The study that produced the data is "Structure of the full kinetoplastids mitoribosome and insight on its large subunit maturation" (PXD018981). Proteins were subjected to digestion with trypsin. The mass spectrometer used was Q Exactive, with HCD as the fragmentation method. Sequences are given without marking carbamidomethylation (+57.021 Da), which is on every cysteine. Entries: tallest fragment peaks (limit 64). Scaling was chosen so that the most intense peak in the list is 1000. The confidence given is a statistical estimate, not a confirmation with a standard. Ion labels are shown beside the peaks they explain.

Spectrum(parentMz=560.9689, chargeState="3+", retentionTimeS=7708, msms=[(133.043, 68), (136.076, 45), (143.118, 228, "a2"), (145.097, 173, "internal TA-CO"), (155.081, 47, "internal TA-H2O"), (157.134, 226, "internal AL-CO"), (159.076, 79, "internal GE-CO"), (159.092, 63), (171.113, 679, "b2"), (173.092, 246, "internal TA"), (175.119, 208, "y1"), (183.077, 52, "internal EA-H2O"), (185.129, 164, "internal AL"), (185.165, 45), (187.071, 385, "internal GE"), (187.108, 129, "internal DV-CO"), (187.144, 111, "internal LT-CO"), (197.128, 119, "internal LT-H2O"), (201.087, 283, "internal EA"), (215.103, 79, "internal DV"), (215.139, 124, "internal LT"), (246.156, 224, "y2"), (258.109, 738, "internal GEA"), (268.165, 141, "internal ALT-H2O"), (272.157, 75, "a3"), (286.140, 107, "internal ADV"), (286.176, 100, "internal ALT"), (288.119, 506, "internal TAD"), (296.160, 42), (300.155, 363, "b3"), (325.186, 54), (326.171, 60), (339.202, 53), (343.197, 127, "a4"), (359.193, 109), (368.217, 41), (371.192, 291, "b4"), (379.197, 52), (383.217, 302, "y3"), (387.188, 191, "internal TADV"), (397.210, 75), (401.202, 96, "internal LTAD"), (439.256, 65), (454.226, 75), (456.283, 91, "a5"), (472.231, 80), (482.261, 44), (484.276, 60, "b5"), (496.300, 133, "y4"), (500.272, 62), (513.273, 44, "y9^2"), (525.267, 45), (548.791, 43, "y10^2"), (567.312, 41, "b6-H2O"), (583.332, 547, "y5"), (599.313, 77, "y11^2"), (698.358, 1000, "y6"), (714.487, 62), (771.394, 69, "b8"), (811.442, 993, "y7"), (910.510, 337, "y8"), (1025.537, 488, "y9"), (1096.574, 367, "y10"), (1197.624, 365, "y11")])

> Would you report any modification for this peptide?
No, none.

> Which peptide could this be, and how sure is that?
- LGEALTADVIDSLHAR | high, 99%

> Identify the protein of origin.
Uncharacterized protein (LtaPh_2719700, A0A640KKQ5, Leishmania tarentolae), residues 394 to 409.